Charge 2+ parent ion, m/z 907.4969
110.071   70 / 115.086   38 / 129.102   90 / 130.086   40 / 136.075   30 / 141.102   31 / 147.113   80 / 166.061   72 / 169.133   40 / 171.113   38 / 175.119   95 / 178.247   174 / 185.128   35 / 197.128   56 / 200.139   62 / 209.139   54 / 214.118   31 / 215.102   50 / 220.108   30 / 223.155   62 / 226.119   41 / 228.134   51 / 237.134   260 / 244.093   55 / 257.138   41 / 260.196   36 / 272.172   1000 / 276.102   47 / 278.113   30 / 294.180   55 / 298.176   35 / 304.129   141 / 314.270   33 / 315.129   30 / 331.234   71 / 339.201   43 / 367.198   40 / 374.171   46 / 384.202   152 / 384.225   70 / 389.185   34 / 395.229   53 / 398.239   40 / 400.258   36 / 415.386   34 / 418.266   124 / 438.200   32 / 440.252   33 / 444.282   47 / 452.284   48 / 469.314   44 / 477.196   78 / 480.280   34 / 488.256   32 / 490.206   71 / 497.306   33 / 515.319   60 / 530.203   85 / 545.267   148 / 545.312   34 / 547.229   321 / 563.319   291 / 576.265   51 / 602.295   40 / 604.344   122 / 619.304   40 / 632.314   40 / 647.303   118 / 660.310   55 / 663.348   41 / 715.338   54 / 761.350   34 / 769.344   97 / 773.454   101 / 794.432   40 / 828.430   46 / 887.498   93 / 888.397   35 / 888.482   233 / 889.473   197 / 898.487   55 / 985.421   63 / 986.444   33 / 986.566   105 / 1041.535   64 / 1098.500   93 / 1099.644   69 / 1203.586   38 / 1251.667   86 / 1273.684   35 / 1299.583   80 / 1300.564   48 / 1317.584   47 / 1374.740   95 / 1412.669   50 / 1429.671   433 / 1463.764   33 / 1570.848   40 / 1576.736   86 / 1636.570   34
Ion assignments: none made
Proposed peptides: unassigned

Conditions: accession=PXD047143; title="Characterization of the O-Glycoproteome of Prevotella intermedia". This one is from Prevotella intermedia ATCC 25611 = DSM 20706. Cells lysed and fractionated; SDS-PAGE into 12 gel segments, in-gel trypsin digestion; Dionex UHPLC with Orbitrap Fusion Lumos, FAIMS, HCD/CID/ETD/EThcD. Sample conditions: strain: ATCC 25611. The enzyme used for digestion was trypsin. Measured on Orbitrap Fusion Lumos.